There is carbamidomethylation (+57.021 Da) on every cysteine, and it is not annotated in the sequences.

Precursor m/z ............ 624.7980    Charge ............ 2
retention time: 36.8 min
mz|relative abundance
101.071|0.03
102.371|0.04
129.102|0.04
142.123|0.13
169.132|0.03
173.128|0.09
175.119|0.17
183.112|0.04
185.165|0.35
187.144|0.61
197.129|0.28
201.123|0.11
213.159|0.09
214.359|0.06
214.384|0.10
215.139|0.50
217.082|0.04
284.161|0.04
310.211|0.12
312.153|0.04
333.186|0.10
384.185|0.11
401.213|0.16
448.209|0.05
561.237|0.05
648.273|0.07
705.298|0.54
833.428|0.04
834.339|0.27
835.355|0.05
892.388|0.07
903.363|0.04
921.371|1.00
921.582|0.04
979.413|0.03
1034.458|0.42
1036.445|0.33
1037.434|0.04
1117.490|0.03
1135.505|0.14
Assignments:
y1	175.119
y3	401.213
y4	561.237
y5	648.273
y6	705.298
y7	834.339
y8	921.371
y9	1034.458
y10	1135.505
b2	215.139
y3-NH3	384.185
y8-H2O	903.363
y10-H2O	1117.490
b2-H2O	197.129
b3-H2O	310.211
a2	187.144
internal IS-CO	173.128
internal IS-H2O	183.112
internal IS	201.123
internal SE	217.082
Sequence: ITISEGSCPER 0.99
PTMs: only the fixed ones | Mass error: -0.1 ppm | Matched intensity: 74% | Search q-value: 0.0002 | Stretches of unproven order: P9-E10

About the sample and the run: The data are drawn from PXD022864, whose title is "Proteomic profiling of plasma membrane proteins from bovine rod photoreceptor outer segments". Species in the dataset: Bos taurus and Mus musculus. Experimental condition: material: retina serial section; section number: 5. Digestion: trypsin. Acquisition details: instrument Q Exactive HF, fragmentation HCD.